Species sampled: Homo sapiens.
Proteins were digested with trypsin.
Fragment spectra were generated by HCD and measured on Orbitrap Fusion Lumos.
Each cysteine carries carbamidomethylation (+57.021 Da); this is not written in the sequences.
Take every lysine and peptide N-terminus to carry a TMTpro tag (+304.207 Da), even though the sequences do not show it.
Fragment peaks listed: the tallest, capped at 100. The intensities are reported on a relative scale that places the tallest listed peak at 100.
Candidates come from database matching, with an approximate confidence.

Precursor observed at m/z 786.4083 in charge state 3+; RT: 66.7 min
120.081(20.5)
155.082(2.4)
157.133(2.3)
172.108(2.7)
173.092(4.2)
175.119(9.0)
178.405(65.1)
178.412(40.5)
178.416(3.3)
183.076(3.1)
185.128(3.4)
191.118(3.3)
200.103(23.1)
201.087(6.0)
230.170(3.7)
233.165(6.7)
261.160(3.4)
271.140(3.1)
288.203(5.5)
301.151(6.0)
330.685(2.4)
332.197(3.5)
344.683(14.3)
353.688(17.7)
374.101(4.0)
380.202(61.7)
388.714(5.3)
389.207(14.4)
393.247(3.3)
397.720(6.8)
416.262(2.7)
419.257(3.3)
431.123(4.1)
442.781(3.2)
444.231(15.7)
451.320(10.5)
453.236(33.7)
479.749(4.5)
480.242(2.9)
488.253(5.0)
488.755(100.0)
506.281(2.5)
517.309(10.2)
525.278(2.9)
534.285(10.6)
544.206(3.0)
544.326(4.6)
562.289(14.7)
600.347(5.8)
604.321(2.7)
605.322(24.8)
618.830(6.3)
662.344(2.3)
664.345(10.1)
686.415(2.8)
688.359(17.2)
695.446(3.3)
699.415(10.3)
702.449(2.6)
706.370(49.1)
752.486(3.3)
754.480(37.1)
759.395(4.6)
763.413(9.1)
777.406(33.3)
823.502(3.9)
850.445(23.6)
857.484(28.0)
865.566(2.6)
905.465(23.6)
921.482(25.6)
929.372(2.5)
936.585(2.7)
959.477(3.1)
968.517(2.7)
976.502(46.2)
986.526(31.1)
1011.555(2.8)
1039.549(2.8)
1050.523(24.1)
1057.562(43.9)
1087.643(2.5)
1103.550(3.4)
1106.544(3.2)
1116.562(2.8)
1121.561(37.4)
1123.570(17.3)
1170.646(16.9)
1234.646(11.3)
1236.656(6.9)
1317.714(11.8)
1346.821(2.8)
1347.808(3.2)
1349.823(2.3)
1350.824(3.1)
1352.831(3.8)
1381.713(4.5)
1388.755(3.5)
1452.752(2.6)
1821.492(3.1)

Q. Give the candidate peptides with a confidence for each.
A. NDATAQAFLAEASVM[Oxidation]TQLR (prob. 0.99)

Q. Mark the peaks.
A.
- 706.370: b4
- 976.502: b7
- 1057.562: y10-CH4SO
- 1121.561: y10
- 777.406: b5
- 986.526: y9-CH4SO
- 857.484: y8-CH4SO
- 921.482: y8
- 605.322: b3
- 1050.523: y9
- 850.445: y7
- 905.465: b6
- 120.081: imm. F
- 1123.570: b8
- 688.359: b4-H2O
- 1170.646: y11-CH4SO
- 1317.714: y12-CH4SO
- 1234.646: y11
- 534.285: b2
- 699.415: y6-CH4SO
- 517.309: y4
- 664.345: y5
- 763.413: y6
- 175.119: y1
- 1236.656: b9
- 301.151: internal-TAQ
- 600.347: y5-CH4SO
- 288.203: y2
- 759.395: b5-H2O
- 1381.713: y12
- 332.197: internal-AFL
- 1388.755: y13-CH4SO
- 1103.550: y10-H2O
- 419.257: b1
- 1106.544: b8-NH3
- 959.477: b7-NH3
- 271.140: internal-AQA
- 416.262: y3
- 1452.752: y13